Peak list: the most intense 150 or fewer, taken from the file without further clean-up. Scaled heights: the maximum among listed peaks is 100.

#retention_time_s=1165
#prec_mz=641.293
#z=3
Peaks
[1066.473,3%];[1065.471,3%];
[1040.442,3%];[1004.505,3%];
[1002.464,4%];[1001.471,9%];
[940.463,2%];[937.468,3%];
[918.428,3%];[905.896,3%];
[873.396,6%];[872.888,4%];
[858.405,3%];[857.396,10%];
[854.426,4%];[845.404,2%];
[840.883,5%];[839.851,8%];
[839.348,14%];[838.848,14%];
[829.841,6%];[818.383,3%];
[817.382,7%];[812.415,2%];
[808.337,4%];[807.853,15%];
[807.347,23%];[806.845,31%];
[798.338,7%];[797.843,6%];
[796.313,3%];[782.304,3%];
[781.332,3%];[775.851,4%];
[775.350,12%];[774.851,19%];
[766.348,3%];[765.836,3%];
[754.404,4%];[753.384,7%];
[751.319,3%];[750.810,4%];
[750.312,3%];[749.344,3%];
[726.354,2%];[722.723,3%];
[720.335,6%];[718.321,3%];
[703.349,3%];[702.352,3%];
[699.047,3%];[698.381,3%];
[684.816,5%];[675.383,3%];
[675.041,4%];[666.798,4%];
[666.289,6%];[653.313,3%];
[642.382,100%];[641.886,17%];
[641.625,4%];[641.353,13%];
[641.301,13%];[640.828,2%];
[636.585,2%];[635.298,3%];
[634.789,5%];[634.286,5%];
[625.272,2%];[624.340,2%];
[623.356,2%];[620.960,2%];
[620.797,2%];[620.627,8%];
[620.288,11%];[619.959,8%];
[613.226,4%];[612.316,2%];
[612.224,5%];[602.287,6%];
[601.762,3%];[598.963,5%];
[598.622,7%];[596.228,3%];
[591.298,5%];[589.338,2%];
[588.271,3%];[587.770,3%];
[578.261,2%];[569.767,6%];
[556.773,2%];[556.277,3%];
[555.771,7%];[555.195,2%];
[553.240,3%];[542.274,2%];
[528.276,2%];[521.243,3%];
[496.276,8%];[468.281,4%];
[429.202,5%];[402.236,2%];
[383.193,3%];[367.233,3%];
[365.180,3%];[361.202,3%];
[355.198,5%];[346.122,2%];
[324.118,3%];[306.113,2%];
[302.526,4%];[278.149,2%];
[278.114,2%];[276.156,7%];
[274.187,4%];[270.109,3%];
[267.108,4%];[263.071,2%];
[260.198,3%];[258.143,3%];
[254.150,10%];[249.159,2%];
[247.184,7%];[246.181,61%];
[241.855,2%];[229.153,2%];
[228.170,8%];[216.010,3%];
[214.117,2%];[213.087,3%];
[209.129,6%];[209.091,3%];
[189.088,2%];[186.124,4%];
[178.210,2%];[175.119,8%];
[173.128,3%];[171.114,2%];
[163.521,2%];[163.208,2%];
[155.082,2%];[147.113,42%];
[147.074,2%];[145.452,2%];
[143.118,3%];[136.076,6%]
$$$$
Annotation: 143.12: a2, 147.11: y1, 171.11: b2, 228.17: y2-H2O, 229.15: y2-NH3, 246.18: y2, 247.18: y2 M+1, 346.12: internal-TED, 361.20: y3, 367.23: b4-CH4SO, 429.20: y7^2+, 521.24: y9-CH4SO^2+, 553.24: y9^2+, 591.30: y5, 601.76: b10^2+, 619.96: parent-CH4SO^3+, 620.29: parent-CH4SO^3+ M+1, 620.63: parent-CH4SO^3+ M+2, 620.96: parent-CH4SO^3+ M+3, 666.29: b11^2+, 702.35: b6, 720.34: y6, 753.38: b7-CH4SO, 781.33: b13^2+, 817.38: b7, 818.38: b7 M+1, 829.84: b14-H2O^2+, 838.85: b14^2+, 839.35: b14^2+ M+1, 839.85: b14^2+ M+2, 857.40: y7, 858.41: y7 M+1, 918.43: b8, 1001.47: b9-CH4SO, 1065.47: b9, 1066.47: b9 M+1
Possible identities:
* LGLM(ox)RDDTM(ox)HETEDVK, 99%
Calculated monoisotopic mass: 1920.8557 Da
Explained intensity: 32%
Taxon: Rattus norvegicus
Measured neutral mass: 1920.857 Da

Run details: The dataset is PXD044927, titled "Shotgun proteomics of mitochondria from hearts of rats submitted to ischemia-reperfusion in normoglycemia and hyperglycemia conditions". The origin of the sample is Rattus norvegicus. The sample: material: cardiac mitochondria; treatment: ex vivo ischemia-reperfusion; medium: hyperglycemic Krebs-Henseleit buffer. Proteins were cut into peptides with trypsin. The mass spectrometer used for acquisition was Q Exactive HF.